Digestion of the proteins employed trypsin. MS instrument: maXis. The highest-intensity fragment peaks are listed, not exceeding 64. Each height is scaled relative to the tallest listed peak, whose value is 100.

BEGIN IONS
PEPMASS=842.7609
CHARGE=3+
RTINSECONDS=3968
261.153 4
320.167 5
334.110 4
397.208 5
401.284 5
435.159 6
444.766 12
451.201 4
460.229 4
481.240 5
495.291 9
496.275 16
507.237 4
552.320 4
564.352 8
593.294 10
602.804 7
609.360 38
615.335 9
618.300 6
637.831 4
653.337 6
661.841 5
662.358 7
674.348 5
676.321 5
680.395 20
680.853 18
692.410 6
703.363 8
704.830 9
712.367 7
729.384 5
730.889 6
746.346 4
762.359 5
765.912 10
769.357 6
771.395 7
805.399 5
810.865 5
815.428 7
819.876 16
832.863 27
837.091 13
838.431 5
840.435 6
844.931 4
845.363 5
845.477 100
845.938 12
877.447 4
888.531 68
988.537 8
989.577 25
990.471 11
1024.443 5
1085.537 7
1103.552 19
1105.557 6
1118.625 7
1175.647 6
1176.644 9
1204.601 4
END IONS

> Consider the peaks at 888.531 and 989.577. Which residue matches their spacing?
The peaks are 101.046 apart, matching threonine (T) with residue mass 101.048.

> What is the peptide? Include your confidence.
YSQHFVDLLTM[+15.9949]GETPVQYLLR
Certainty: very strong, 99%

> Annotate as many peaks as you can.
888.531 y7, 989.577 y8, 1103.552 b9, 819.876 b14(2+), 837.091 precursor-NH3(3+), 444.766 y7(2+), 990.471 b8, 704.830 b12(2+), 495.291 y8(2+), 564.352 y4, 703.363 y12-H2O(2+), 1118.625 y9, 712.367 y12(2+), 602.804 b10(2+), 1085.537 b9-H2O, 692.410 y5, 1175.647 y10, 653.337 y11-NH3(2+), 769.357 b13(2+), 676.321 b11(2+), 401.284 y3, 661.841 y11(2+), 810.865 b14-H2O(2+), 762.359 b6, 1204.601 b10, 334.110 int M[+15.9949]GE

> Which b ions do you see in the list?
b6, b8, b9, b10, b11, b12, b13 and b14.